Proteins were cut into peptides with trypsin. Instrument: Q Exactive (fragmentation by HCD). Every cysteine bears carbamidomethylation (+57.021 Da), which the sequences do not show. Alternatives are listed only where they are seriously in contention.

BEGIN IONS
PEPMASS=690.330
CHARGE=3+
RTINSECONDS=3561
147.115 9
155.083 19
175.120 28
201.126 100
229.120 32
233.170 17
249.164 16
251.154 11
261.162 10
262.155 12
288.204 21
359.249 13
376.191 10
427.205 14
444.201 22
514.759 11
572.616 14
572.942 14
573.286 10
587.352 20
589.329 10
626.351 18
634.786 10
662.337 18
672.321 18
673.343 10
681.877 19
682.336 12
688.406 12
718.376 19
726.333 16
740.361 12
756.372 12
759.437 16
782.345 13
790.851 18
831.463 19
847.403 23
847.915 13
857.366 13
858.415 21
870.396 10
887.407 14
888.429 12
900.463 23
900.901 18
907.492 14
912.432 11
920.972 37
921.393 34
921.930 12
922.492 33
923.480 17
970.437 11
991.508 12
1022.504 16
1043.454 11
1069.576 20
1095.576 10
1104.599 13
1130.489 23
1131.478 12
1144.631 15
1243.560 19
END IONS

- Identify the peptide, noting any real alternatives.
  DIFIEAHLCLNNSDHDR - high, 99%

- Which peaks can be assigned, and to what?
  y1 175.12
a2 201.13
b2 229.12
b3 376.19
y3 427.21
y12 2+ 726.33
y13-NH3 2+ 782.35
y13 2+ 790.85
y14 2+ 847.40
y7 857.37
y15-NH3 2+ 912.43
y8 970.44
y9 1130.49
y10 1243.56